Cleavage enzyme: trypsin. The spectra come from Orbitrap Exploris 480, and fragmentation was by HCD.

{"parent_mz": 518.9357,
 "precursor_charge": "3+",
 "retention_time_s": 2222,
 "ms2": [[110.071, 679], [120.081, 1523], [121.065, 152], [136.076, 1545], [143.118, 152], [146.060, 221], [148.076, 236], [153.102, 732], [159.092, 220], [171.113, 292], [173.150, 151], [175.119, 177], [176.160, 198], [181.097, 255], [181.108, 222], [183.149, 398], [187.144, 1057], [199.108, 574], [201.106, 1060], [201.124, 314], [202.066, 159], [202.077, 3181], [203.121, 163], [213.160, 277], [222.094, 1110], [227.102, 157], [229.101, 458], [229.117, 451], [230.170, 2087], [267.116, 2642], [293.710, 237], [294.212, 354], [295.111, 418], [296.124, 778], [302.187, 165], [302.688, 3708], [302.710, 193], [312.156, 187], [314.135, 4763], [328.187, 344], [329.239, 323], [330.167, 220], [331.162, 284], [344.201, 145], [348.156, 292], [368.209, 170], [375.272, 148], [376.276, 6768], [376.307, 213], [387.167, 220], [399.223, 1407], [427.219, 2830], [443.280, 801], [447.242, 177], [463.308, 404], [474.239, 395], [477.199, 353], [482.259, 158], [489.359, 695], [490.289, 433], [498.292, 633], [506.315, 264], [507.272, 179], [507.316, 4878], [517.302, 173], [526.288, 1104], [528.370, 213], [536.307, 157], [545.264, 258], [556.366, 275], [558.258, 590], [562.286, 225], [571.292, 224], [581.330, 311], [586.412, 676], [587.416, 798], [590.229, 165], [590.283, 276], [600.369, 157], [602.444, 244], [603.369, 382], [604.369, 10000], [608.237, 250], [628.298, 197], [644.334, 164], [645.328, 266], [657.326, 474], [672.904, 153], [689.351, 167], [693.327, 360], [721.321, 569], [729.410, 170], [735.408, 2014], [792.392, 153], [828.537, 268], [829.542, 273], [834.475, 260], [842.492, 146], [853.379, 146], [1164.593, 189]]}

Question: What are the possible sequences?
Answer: MYPTDLVMPMK[TMT6plex] (0.99)

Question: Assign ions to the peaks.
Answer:
- 376.276: y1
- 507.316: y2
- 604.369: y3
- 302.688: y3++
- 735.408: y4
- 368.209: y4++
- 834.475: y5
- 295.111: b2
- 608.237: b5
- 721.321: b6
- 490.289: y2-NH3
- 590.229: b5-H2O
- 267.116: a2
- 693.327: a6
- 171.113: int PT-CO
- 181.097: int PT-H2O
- 199.108: int PT
- 201.106: int MP-CO
- 201.124: int DL-CO
- 213.160: int LV
- 229.101: int MP
- 229.117: int DL
- 296.124: int PTD-H2O
- 312.156: int TDL-H2O
- 314.135: int PTD
- 328.187: int DLV
- 330.167: int TDL
- 344.201: int LVM
- 427.219: int PTDL
- 477.199: int YPTD
- 526.288: int PTDLV
- 657.326: int PTDLVM
- 136.076: immonium Y
- 230.170: tag ion

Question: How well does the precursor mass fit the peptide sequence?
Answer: The m/z calculates to 518.9359, so the error is -0.4 ppm.